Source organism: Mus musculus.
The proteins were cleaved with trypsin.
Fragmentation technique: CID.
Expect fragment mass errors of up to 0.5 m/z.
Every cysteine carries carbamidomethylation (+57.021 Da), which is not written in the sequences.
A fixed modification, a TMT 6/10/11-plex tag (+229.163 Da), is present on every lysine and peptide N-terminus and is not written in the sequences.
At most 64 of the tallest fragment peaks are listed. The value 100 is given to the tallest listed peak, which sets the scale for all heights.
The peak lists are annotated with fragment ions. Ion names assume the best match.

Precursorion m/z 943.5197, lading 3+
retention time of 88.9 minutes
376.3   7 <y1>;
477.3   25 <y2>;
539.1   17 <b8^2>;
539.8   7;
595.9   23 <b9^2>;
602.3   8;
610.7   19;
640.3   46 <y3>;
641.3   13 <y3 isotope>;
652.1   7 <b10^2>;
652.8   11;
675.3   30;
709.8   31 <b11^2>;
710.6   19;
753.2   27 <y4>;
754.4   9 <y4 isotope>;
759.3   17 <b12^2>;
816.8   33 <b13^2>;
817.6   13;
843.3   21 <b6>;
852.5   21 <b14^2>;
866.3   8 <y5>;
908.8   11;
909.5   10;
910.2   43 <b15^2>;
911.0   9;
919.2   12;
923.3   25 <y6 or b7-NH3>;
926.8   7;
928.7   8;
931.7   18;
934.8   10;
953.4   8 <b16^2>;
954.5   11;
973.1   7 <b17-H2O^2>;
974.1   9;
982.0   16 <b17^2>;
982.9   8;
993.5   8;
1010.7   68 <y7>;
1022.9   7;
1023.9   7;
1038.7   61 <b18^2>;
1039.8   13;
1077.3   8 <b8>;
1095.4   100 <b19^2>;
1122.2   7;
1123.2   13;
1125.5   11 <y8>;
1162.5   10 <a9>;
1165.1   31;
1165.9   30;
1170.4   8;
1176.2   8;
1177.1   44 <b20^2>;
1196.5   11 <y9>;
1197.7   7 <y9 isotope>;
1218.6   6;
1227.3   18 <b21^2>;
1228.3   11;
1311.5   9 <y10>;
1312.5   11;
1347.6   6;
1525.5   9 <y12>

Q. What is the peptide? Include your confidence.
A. VLENSAPHLLDVDADSGLLYTK
Assignment confidence: high, 99%

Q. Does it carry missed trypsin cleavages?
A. Missed sites: 0.

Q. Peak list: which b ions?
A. b6, b8, b9, b10, b11, b12, b13, b14, b15, b16, b17, b18, b19, b20 and b21.

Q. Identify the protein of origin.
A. Protocadherin 17 (Pcdh17, Q5HZI5), residues 67 to 88.

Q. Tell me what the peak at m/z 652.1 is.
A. m/z 652.1 is labelled b10^2, which refers to the first 10 residues (VLENSAPHLL), charge 2+.